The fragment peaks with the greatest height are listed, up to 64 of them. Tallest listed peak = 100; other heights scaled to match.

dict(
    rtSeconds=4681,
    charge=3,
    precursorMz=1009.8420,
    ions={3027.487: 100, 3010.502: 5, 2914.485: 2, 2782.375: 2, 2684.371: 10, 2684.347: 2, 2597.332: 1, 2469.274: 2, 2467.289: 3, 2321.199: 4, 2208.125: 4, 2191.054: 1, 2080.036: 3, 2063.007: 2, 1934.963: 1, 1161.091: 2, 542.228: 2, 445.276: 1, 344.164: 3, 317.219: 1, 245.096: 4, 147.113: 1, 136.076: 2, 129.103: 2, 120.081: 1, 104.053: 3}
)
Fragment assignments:
104.053 immonium M
120.081 immonium F
129.103 y1-H2O
136.076 immonium Y
147.113 y1
245.096 b2
317.219 y3
344.164 b3
445.276 y4
542.228 b5-H2O
1934.963 b16
2063.007 y17-NH3
2080.036 y17
2208.125 y18
2321.199 y19
2597.332 y21
2684.371 y22
2782.375 b23
2914.485 y24
Candidate peptides: {"(ac)-AMVSEFLKQARFLENQEQEYVQAVK": "firm, 99%"}
Precursor error: -4.3 ppm
Matched intensity: 30%
Cleavages seen: 12 of 24
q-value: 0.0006
Protein match: Annexin A1 (Anxa1, P10107)
Stretches of unproven order: E5-F6, Q9-Q16, E17-V21

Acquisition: The sample was sourced from Mus musculus. The proteins underwent trypsin digestion. The experiment used Q Exactive as its mass spectrometer.